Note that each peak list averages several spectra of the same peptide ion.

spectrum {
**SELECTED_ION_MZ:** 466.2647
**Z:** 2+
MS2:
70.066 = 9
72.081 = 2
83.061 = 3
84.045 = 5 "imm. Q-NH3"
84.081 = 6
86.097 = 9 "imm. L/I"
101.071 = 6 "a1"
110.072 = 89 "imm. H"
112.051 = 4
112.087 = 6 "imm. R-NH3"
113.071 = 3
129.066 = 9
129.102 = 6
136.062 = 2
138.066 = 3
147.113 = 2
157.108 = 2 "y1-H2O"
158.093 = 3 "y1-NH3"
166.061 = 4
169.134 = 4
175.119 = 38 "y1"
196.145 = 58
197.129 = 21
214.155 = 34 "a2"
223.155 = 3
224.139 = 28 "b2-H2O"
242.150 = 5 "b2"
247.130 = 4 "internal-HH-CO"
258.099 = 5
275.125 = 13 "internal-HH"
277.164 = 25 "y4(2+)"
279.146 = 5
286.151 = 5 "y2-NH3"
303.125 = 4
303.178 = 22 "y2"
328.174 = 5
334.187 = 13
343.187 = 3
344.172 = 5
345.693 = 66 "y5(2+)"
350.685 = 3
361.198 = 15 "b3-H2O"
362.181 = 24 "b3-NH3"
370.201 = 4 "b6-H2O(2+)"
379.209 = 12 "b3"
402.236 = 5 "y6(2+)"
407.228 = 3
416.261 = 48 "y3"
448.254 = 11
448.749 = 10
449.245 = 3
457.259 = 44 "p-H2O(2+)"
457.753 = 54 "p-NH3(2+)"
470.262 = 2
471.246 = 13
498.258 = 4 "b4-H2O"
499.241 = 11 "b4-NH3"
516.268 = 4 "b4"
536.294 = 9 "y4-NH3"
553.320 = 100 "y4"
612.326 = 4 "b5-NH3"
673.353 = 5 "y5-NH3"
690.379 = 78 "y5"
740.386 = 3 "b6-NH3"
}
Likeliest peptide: QIHHLQR
Est. probability: 99%
Formula: C40H66N16O10
Source protein: Methylglyoxal reductase DkgA (dkgA, Q46857)
Species: Escherichia coli

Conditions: Sample from Escherichia coli. The fragmentation method was HCD.